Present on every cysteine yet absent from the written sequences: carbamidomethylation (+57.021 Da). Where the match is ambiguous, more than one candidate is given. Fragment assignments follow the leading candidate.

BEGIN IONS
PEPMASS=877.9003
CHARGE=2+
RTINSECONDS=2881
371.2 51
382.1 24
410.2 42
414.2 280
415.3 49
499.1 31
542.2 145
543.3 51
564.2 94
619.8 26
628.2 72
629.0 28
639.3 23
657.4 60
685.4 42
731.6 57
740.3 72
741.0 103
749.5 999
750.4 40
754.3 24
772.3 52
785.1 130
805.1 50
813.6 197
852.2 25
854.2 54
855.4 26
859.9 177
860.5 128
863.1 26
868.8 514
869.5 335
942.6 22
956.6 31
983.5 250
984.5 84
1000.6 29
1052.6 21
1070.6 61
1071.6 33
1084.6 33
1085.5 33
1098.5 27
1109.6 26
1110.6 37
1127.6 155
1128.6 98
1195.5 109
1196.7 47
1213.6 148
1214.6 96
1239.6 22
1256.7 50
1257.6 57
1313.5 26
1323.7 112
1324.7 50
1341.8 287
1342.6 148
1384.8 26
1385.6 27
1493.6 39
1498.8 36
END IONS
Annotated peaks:
mz,ion
371.2,b4
410.2,b5-H2O
414.2,y4
415.3,y4 M+1
499.1,b6
542.2,y6
543.3,y6 M+1
564.2,y12^2
628.2,b7
639.3,y7-H2O
685.4,b8
749.5,y16^2
754.3,b9-H2O
772.3,b9
785.1,y17^2
813.6,y8 or y18^2
868.8,parent-H2O^2
983.5,y10
984.5,y10 M+1
1052.6,y11-H2O
1098.5,b12
1109.6,y12-H2O
1110.6,y12-NH3
1127.6,y12
1128.6,y12 M+1
1195.5,b13-H2O
1196.7,b13-H2O M+1
1213.6,b13
1214.6,b13 M+1
1239.6,y13-NH3
1256.7,y13
1323.7,b15-H2O
1341.8,b15
1342.6,b15 M+1
1384.8,y15
1385.6,y15 M+1
1493.6,b17-H2O
Ranked matches:
#1 EGAP[+15.9949]GAEGSP[+15.9949]GRDGAP[+15.9949]GPK - leaning, 70%
#2 none of these - doubtful, 30%
Precursor neutral mass: 1753.786 Da

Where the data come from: This one is from Sus scrofa domesticus. Sample conditions: material: decellularized breast fatty tissue extracellular matrix. Digest: trypsin. Run on LTQ Orbitrap Elite. The fragment scans are low resolution (about ±0.5 m/z).